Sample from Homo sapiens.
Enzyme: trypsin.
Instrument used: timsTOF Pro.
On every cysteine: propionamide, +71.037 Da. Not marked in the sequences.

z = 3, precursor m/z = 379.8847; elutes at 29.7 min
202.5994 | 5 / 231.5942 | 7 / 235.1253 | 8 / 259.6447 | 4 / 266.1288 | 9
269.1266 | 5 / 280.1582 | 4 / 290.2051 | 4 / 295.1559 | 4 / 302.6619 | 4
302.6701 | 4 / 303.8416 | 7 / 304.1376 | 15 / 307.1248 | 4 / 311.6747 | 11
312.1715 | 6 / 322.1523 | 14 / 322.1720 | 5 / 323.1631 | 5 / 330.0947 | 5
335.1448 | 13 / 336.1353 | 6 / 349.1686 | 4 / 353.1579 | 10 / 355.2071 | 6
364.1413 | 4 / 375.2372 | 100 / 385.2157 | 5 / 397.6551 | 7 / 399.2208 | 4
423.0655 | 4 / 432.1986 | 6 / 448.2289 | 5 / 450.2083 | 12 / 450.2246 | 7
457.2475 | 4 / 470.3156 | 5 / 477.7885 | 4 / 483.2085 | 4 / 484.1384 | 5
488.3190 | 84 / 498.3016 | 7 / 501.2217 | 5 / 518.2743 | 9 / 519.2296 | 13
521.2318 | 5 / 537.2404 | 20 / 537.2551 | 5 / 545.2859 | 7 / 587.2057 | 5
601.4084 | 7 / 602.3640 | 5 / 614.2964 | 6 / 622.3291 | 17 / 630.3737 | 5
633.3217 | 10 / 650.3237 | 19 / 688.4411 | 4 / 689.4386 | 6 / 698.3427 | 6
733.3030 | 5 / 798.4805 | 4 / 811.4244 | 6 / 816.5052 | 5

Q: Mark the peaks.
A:
| m/z | ion |
|---|---|
| 375.2372 | y3 +SIR |
| 488.3190 | y4 +L |
| 601.4084 | y5 +L |
| 688.4411 | y6 +S |
| 816.5052 | y7 +Q |
| 322.1523 | b3 +SPH |
| 450.2083 | b4 +Q |
| 537.2404 | b5 +S |
| 269.1266 | b5++ |
| 650.3237 | b6 +L |
| 470.3156 | y4-H2O |
| 798.4805 | y7-H2O |
| 304.1376 | b3-H2O |
| 432.1986 | b4-H2O |
| 519.2296 | b5-H2O |
| 622.3291 | a6 |
| 353.1579 | int. HQS |

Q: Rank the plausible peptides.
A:
1. SPHQSLLSIR - confident

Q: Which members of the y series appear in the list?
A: y3, y4, y5, y6 and y7.

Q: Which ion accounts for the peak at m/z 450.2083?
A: Identity of m/z 450.2083: b4 - the first 4 residues (SPHQ), charge 1+.

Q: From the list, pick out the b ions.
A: b3, b4, b5 and b6.